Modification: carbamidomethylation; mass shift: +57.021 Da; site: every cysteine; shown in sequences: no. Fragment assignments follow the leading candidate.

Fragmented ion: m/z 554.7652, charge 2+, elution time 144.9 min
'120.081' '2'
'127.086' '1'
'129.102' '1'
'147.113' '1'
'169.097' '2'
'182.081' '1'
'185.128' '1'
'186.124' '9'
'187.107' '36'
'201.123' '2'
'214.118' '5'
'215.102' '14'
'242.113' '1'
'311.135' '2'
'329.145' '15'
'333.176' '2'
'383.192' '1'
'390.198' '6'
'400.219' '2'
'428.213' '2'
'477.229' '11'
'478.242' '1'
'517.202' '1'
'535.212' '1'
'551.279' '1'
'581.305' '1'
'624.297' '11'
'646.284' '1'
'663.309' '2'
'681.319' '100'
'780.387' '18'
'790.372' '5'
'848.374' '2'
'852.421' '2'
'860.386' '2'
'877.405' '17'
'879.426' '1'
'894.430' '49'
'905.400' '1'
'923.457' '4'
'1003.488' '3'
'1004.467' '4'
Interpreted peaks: 681.319 = y7, 894.430 = y9, 187.107 = a2, 780.387 = y8, 877.405 = y9-NH3, 329.145 = b3, 215.102 = b2, 624.297 = y6, 477.229 = y5, 186.124 = internal VN-CO, 390.198 = y4, 214.118 = internal VN, 428.213 = b4, 120.081 = Imm-F, 663.309 = y7-H2O, 333.176 = y3, 400.219 = a4, 311.135 = b3-H2O, 147.113 = y1, 129.102 = y1-H2O
Match: DVNVGFSGGEK
Confidence: firm
Next best: none close
Precursor mass error: -3.4 ppm
Precursor neutral mass: 1107.516 Da
Stretches of unproven order: D1-V2, G9-E10

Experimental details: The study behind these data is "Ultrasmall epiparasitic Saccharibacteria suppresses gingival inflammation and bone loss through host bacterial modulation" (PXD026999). Derived from Schaalia odontolytica. Sample details: material: cell wall; medium: brain heart infusion (BHI) broth; time: 24 h growth; extract: mutanolysin-released cell wall proteins. Cleaved with trypsin. The instrument was Orbitrap Fusion.